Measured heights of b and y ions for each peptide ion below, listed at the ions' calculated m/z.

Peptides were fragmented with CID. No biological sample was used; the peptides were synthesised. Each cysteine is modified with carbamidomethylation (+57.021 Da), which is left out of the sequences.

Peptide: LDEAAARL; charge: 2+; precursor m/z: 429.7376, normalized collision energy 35
132.102 4 y1
215.642 1 y4(2+)
229.118 71 b2
288.203 19 y2
315.682 17 y6(2+)
358.161 28 b3
359.240 53 y3
364.190 44 b7(2+)
373.196 11 y7(2+)
500.235 17 b5
501.314 61 y5
571.272 6 b6
630.357 100 y6
727.373 19 b7
745.384 17 y7

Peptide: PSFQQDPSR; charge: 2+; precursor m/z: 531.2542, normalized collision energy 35
175.119 4 y1
185.092 5 b2
262.151 1 y2
332.160 3 b3
359.204 100 y3
439.212 6 y7(2+)
460.219 10 b4
474.231 15 y4
482.728 2 y8(2+)
588.278 6 b5
602.289 24 y5
703.305 75 b6
730.348 18 y6
877.416 25 y7
887.389 1 b8
964.448 14 y8

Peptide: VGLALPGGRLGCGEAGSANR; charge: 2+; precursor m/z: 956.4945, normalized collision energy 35
289.162 3 y2
341.218 12 b4
454.302 6 b5
504.252 12 y5
551.355 6 b6
575.290 100 y6
576.321 25 b12(2+)
624.299 3 y12(2+)
652.810 6 y13(2+)
665.398 3 b8
669.353 6 b14(2+)
681.321 12 y14(2+)
704.332 9 y7
704.872 6 b15(2+)
729.847 53 y15(2+)
761.354 28 y8
776.899 6 b17(2+)
786.389 25 y16(2+)
812.417 9 b18(2+)
821.499 41 b9
869.439 9 b19(2+)
878.450 19 y18(2+)
906.960 16 y19(2+)
921.384 16 y9
934.583 62 b10
978.406 28 y10
991.605 6 b11
1091.490 38 y11
1151.635 6 b12
1208.657 6 b13
1337.699 78 b14
1361.634 3 y14
1408.737 9 b15
1458.687 6 y15
1465.758 9 b16
1552.790 6 b17
1623.827 6 b18
1737.870 25 b19
1755.892 16 y18

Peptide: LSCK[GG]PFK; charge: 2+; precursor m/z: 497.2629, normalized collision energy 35
147.113 1 y1
201.123 2 b2
350.676 1 b5(2+)
391.234 12 y3
397.205 7 y5(2+)
440.721 100 y6(2+)
603.292 3 b4
633.372 3 y4
793.403 6 y5
847.413 3 b6
880.435 5 y6

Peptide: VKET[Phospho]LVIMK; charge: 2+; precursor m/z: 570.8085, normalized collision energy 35
228.171 3 b2
278.153 2 y2
302.199 2 y5(2+)
326.159 2 b5(2+)
357.213 3 b3
391.237 4 y3
392.706 1 y6(2+)
432.236 1 b7(2+)
457.227 3 y7(2+)
490.306 3 y4
521.274 100 y8(2+)
538.227 20 b4
603.390 3 y5
750.380 3 b6
863.464 3 b7
913.446 3 y7
994.504 3 b8